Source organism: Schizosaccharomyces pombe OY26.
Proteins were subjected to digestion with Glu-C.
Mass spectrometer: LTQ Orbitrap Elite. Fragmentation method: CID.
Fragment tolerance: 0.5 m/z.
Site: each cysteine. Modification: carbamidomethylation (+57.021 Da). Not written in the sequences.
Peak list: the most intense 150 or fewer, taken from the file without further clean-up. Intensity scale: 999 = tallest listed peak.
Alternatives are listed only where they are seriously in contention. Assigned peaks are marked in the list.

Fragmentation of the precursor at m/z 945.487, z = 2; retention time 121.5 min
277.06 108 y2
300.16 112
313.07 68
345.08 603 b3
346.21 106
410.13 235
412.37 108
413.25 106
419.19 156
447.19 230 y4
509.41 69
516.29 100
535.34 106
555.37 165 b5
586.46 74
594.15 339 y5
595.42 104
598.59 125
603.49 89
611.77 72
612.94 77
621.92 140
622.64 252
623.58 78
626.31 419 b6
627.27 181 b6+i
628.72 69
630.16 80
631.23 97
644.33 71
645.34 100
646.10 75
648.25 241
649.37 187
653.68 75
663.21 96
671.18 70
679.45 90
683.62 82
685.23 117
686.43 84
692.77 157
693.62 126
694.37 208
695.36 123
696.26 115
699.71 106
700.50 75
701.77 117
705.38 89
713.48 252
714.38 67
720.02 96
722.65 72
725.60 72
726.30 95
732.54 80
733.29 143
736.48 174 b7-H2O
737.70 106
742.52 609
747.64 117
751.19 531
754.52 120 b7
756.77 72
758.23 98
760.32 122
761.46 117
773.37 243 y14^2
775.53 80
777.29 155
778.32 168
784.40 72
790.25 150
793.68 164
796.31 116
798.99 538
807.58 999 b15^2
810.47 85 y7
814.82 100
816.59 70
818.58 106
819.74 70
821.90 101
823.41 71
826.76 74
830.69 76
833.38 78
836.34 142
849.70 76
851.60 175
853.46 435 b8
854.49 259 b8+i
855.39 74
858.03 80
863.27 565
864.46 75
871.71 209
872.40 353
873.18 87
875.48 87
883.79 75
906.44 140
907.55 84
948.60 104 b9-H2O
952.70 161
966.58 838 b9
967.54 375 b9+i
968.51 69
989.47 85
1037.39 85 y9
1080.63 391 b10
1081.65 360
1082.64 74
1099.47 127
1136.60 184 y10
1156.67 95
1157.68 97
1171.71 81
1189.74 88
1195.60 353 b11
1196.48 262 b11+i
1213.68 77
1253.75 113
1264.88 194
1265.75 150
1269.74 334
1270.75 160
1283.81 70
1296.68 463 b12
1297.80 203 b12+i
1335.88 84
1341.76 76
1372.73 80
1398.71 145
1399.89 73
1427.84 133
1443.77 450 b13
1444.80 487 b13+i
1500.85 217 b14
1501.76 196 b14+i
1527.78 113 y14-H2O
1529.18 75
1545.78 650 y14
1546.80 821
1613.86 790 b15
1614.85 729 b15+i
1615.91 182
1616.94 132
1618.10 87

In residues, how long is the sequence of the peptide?
17 residues long.

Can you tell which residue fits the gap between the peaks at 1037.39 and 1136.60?
The gap equals 99.21 and corresponds to valine (V), which has a residue mass of 99.07.

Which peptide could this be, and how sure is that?
1) CLAPLAKVINDTFGIEE, probability 0.99

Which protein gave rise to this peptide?
Glyceraldehyde-3-phosphate dehydrogenase 2 (gpd3, O43026), residues 156 to 172; the same sequence is also encoded elsewhere (other genes: 1).

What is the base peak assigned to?
m/z 807.58 corresponds to b15^2, i.e. the first 15 residues (CLAPLAKVINDTFGI), charge 2+.